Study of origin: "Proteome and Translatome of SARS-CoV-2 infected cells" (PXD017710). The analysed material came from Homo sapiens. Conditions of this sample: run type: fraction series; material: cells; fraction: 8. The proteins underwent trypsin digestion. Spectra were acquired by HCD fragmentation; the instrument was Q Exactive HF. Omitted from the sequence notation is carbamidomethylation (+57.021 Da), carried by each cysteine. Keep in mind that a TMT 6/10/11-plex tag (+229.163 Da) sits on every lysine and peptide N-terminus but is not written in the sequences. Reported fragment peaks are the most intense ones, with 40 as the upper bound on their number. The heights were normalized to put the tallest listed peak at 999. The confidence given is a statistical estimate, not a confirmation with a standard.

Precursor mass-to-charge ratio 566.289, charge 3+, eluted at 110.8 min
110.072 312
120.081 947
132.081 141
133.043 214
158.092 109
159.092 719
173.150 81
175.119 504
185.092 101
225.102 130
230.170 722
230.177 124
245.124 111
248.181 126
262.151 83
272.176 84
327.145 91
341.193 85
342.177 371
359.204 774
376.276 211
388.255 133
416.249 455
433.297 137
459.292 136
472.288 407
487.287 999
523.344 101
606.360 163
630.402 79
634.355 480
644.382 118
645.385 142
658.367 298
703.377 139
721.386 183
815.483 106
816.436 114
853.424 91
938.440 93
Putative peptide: WAFSCGTWLPSR (0.99)
Calculated monoisotopic mass: 1695.8394 Da | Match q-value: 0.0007 | Protein: L-aminoadipate-semialdehyde dehydrogenase-phosphopantetheinyl transferase (AASDHPPT, Q9NRN7) | Location: 19-30 | Organism: Homo sapiens | Observed mass: 1695.845 Da | Stretches of unproven order: none
Peak labels:
y1	175.119
y2	262.151
y3	359.204
y4	472.288
y5	658.367
y7	816.436
b1	416.249
b2	487.287
b3	634.355
b4	721.386
b6	938.440
y1-NH3	158.092
y2-NH3	245.124
y3-H2O	341.193
y3-NH3	342.177
b4-H2O	703.377
a1	388.255
a2	459.292
a3	606.360
PS internal	185.092
F immonium	120.081
C(cam) immonium	133.043
W immonium	159.092
intact tag	230.170